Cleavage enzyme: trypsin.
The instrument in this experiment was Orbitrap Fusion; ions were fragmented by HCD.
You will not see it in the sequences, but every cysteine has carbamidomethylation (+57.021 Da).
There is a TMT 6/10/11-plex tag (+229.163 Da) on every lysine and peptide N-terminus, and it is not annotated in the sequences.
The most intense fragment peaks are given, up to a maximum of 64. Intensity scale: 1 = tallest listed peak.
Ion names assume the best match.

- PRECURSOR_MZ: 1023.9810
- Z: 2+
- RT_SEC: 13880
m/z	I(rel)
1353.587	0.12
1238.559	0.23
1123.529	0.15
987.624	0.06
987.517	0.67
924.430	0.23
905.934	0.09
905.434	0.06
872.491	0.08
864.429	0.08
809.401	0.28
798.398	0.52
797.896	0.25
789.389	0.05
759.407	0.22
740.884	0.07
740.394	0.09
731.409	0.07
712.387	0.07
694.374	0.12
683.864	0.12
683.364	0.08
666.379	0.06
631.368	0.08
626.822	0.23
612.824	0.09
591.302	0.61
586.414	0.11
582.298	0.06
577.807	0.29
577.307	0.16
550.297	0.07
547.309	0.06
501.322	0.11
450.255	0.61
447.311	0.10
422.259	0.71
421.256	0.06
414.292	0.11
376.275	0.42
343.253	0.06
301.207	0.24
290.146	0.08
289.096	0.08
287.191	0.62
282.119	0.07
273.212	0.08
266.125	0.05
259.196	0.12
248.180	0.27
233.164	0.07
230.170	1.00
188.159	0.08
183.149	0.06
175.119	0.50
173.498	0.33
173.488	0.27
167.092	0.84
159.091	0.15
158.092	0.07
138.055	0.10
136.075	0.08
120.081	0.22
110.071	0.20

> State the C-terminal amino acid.
Residue: arginine (R).

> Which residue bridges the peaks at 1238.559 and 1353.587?
The interval measures 115.028 and matches asparagine (N) with deamidation, residue mass 115.027.

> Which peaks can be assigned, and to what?
175.12 [y1] | 290.15 [y2] | 550.30 [y4] | 864.43 [y6] | 1123.53 [y8] | 1238.56 [y9] | 1353.59 [y10] | 287.19 [b1] | 450.26 [b2] | 547.31 [b3] | 694.37 [b4] | 809.40 [b5] | 924.43 [b6] | 158.09 [y1-NH3] | 259.20 [a1] | 422.26 [a2] | 666.38 [a4] | 120.08 [immonium F] | 136.08 [immonium Y] | 159.09 [immonium W] | 230.17 [whole tag]

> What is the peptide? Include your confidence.
1) GYPFN(+0.98)DVCQWFIDR (near certain, 99%)

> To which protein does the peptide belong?
Sarcalumenin (SRL, F1RK48), residues 535 to 548.

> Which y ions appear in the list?
y1, y2, y4, y6, y8, y9 and y10.

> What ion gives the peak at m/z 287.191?
The ion b1 gives the peak at m/z 287.191; it corresponds to the first residue (G), charge 1+.

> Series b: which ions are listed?
b1, b2, b3, b4, b5 and b6.